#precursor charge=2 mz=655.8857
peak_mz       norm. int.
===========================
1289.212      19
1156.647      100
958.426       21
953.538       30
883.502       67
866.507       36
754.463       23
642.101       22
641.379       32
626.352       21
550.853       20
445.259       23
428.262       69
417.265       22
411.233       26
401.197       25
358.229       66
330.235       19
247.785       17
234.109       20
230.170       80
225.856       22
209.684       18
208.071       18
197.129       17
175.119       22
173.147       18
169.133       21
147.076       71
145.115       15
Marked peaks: y1 +R (175.119), y4 +PVG (428.262), y8 (866.507), y9 +S (953.538), b1 +[TMT6plex]-Q (358.229), b2 +S (445.259), b4 +PV (641.379), b5 +L (754.463), b6 +E (883.502), y4-NH3 (411.233), a1 (330.235), a2 (417.265), int. PV-CO (169.133), int. PV (197.129), tag ion (230.170)
Candidate peptides:
1) [TMT6plex]-QSPVLEPVGR | 99%
Mods: a TMT 6/10/11-plex tag on the N-terminus
Error: +0.9 ppm
Matched intensity: 57%
Protein: Ribosomal protein S6 kinase alpha-3 (RPS6KA3, P51812)
Protein positions: 714-723
Neutral mass: 1309.757 Da
Stretches of unproven order: P3-V4, P7-G9

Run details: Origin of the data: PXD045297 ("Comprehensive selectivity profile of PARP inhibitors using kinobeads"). This one is from Homo sapiens. The digesting enzyme was trypsin.